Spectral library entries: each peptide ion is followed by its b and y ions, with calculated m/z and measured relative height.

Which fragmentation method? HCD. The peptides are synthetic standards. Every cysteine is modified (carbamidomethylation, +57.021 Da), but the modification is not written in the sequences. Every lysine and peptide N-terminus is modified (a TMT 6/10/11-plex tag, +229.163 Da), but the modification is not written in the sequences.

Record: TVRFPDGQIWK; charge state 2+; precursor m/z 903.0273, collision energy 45
331.218;100 <b1+>
376.276;75 <y1+>
430.286;57 <b2+>
473.271;7 <b6++>
501.782;3 <b7++>
562.355;49 <y2+>
565.811;7 <b8++>
586.387;47 <b3+>
675.439;12 <y3+>
733.456;7 <b4+>
803.498;4 <y4+>
830.509;8 <b5+>
860.519;17 <y5+>
945.536;75 <b6+>
975.546;3 <y6+>
1002.557;16 <b7+>
1072.599;8 <y7+>
1130.616;8 <b8+>
1429.779;3 <b10+>

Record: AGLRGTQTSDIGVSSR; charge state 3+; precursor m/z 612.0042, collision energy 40
175.119;36 <y1+>
262.151;7 <y2+>
301.207;7 <b1+>
314.211;9 <b4++>
342.721;2 <b5++>
349.183;11 <y3+>
358.229;11 <b2+>
393.245;2 <b6++>
448.251;5 <y4+>
457.274;5 <b7++>
471.313;16 <b3+>
505.273;32 <y5+>
507.798;3 <b8++>
551.314;5 <b9++>
608.828;100 <b10++>
618.357;68 <y6+>
665.370;11 <b11++>
693.881;50 <b12++>
733.384;11 <y7+>
743.415;7 <b13++>
767.403;4 <y15++>
786.931;3 <b14++>
820.416;18 <y8+>
830.447;9 <b15++>
921.464;16 <y9+>
1049.522;5 <y10+>
1150.570;3 <y11+>
1207.591;9 <y12+>
1216.648;5 <b10+>
1386.754;4 <b12+>

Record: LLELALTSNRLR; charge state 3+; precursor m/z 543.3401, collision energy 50
175.119;36 <y1+>
288.203;8 <y2+>
323.193;1 <y5++>
343.254;57 <b1+>
373.717;1 <y6++>
444.304;2 <y3+>
456.338;48 <b2+>
585.381;100 <b3+>
645.379;2 <y5+>
698.465;26 <b4+>
746.427;3 <y6+>
769.502;9 <b5+>
859.511;1 <y7+>
930.548;2 <y8+>

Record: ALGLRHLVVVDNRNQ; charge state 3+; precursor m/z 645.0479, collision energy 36
147.076;23 <y1+>
261.119;6 <y2+>
301.207;9 <b1+>
370.753;26 <b5++>
414.291;7 <b2+>
439.282;10 <b6++>
471.313;6 <b3+>
495.824;14 <b7++>
531.263;100 <y4+>
545.358;27 <b8++>
584.397;8 <b4+>
594.893;28 <b9++>
646.290;7 <y5+>
701.940;96 <b11++>
740.498;8 <b5+>
745.359;9 <y6+>
758.962;9 <b12++>
760.426;4 <y13++>
816.968;8 <y14++>
844.427;18 <y7+>
943.496;19 <y8+>
1056.580;9 <y9+>
1193.639;8 <y10+>